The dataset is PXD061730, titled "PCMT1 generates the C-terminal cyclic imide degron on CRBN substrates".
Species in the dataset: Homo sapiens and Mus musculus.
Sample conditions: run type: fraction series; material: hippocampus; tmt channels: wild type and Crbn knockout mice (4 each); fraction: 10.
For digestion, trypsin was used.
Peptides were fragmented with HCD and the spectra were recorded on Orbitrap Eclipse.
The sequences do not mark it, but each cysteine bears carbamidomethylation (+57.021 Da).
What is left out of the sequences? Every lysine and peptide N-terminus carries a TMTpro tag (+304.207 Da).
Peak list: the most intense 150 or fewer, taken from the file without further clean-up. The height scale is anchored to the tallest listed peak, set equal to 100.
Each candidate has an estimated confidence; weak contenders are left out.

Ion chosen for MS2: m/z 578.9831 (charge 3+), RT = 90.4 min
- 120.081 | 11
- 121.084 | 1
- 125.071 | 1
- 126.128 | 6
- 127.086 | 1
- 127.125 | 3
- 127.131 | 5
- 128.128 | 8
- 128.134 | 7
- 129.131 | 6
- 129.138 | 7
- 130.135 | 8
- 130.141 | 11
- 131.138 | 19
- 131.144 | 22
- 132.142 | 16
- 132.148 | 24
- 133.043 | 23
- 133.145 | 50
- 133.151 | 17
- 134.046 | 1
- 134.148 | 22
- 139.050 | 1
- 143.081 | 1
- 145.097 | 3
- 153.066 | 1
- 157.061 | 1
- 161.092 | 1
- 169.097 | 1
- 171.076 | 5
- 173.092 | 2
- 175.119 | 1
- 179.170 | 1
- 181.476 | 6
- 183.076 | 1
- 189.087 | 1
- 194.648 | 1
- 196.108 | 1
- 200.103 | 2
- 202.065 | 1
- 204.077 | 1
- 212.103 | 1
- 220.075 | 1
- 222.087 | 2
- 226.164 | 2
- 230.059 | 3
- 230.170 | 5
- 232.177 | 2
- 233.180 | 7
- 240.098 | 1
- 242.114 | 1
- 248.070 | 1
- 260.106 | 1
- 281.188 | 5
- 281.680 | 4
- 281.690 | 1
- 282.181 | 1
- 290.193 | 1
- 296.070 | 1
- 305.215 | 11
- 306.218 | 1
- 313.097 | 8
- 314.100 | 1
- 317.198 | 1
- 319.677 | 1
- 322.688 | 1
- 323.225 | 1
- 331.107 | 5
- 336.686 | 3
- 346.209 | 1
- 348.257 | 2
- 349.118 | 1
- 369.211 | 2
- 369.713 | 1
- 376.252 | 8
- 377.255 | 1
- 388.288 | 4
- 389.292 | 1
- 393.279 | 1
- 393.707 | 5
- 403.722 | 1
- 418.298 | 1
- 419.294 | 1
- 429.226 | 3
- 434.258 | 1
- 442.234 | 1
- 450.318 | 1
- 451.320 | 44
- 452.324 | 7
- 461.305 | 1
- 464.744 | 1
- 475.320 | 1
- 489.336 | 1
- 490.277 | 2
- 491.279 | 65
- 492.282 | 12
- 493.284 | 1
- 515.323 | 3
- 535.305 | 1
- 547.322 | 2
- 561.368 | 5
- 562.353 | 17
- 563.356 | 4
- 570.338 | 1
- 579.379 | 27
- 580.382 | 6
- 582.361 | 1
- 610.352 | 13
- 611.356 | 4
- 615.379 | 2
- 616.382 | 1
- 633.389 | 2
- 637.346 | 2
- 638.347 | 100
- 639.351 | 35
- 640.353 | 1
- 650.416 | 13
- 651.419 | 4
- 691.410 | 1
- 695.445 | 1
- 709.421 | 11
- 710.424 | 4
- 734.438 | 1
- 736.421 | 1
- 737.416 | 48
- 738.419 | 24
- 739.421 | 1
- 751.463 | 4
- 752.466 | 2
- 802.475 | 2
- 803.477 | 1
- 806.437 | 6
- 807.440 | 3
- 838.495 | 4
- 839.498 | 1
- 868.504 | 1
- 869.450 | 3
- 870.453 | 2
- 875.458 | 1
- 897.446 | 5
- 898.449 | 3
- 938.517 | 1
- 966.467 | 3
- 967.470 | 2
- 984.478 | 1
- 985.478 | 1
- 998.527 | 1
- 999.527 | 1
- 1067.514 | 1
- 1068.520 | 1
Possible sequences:
#1 ADFVCSTAQK [very high]
PTMs: only the fixed ones
Molecular formula: C63[13C]14H125N15[15N]4O23S
Theoretical neutral mass: 1733.9268 Da
Error: +0.4 ppm
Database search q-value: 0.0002
From protein: Anillin (Anln, Q8K298)
Residues: 812-821
Neutral mass: 1733.927 Da
Identified fragments:
m/z 451.320: y1
m/z 226.164: y1(2+)
m/z 290.193: y2(2+)
m/z 650.416: y3
m/z 751.463: y4
m/z 838.495: y5
m/z 998.527: y6
m/z 376.252: b1
m/z 491.279: b2
m/z 638.347: b3
m/z 737.416: b4
m/z 897.446: b5
m/z 984.478: b6
m/z 561.368: y2-H2O
m/z 562.353: y2-NH3
m/z 281.680: y2-NH3(2+)
m/z 633.389: y3-NH3
m/z 317.198: y3-NH3(2+)
m/z 734.438: y4-NH3
m/z 966.467: b6-H2O
m/z 1067.514: b7-H2O
m/z 348.257: a1
m/z 610.352: a3
m/z 709.421: a4
m/z 869.450: a5
m/z 145.097: int TA-CO
m/z 161.092: int ST-CO
m/z 171.076: int ST-H2O
m/z 173.092: int TA
m/z 189.087: int ST
m/z 200.103: int AQ
m/z 220.075: int CS-CO
m/z 230.059: int CS-H2O
m/z 248.070: int CS
m/z 260.106: int VC
m/z 331.107: int CST-H2O
m/z 349.118: int CST
m/z 120.081: imm F
m/z 133.043: imm C(cam)
m/z 305.215: whole tag
m/z 126.128: tag reporter
m/z 127.125: tag reporter
m/z 127.131: tag reporter
m/z 128.128: tag reporter
m/z 128.134: tag reporter
m/z 129.131: tag reporter
m/z 129.138: tag reporter
m/z 130.135: tag reporter
m/z 130.141: tag reporter
m/z 131.138: tag reporter
m/z 131.144: tag reporter
m/z 132.142: tag reporter
m/z 132.148: tag reporter
m/z 133.145: tag reporter
m/z 133.151: tag reporter
m/z 134.148: tag reporter
m/z 121.084: imm F 13C
m/z 134.046: imm C(cam) 13C
m/z 282.181: y2-NH3(2+) 13C
m/z 306.218: whole tag 13C
m/z 377.255: b1 13C
m/z 452.324: y1 13C
m/z 492.282: b2 13C
m/z 493.284: b2 13C2
m/z 563.356: y2-NH3 13C
m/z 611.356: a3 13C
m/z 639.351: b3 13C
m/z 640.353: b3 13C2
m/z 651.419: y3 13C
m/z 710.424: a4 13C
m/z 738.419: b4 13C
m/z 739.421: b4 13C2
m/z 752.466: y4 13C
m/z 839.498: y5 13C
m/z 870.453: a5 13C
m/z 898.449: b5 13C
m/z 967.470: b6-H2O 13C
m/z 985.478: b6 13C
m/z 999.527: y6 13C
m/z 1068.520: b7-H2O 13C